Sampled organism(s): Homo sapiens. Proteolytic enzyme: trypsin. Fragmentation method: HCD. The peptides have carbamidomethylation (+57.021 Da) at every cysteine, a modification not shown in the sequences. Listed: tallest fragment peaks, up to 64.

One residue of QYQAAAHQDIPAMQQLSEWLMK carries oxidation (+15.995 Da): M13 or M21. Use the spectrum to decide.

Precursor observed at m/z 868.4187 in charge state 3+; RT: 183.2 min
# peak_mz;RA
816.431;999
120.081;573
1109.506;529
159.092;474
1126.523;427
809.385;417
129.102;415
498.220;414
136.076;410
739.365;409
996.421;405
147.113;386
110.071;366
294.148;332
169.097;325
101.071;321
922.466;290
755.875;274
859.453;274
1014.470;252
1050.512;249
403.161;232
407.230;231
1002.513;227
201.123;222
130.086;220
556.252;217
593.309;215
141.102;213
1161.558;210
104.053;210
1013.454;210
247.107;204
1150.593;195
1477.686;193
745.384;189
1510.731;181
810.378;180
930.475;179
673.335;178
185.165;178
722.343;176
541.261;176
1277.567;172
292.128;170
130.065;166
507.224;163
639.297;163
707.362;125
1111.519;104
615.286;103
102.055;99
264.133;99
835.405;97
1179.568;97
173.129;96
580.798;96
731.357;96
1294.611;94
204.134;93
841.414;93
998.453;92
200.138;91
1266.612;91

The signal assigned to y2 at 294.148, y6 at 809.385 and y7 at 922.466 is compatible with M21 and not with M13. Assigned site M21: QYQAAAHQDIPAMQQLSEWLM[+15.9949]K.

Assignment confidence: near certain, 99%
Assigned peaks: 1109.506 [b10-NH3]; 159.092 [W immonium]; 1126.523 [b10]; 809.385 [y6]; 129.102 [y1-H2O]; 498.220 [b9-H2O^2+]; 136.076 [Y immonium]; 739.365 [y12^2+]; 996.421 [b9-NH3]; 147.113 [y1]; 110.071 [H immonium]; 294.148 [y2]; 169.097 [int PA]; 101.071 [a1]; 922.466 [y7]; 1050.512 [y8]; 403.161 [b3-NH3]; 407.230 [y3]; 201.123 [int LS]; 130.086 [y1-NH3]; 556.252 [int PAMQQ]; 593.309 [y4]; 141.102 [int PA-CO]; 1161.558 [y9-NH3]; 104.053 [M immonium]; 1013.454 [b9]; 745.384 [y6-CH4SO]; 722.343 [y5]; 292.128 [b2]; 507.224 [b9^2+]; 639.297 [b12-NH3^2+]; 707.362 [y12-CH4SO^2+]; 615.286 [b6-H2O]; 102.055 [E immonium]; 264.133 [a2]; 173.129 [int LS-CO]; 580.798 [y9-H2O^2+]; 1294.611 [b12]; 1266.612 [a12]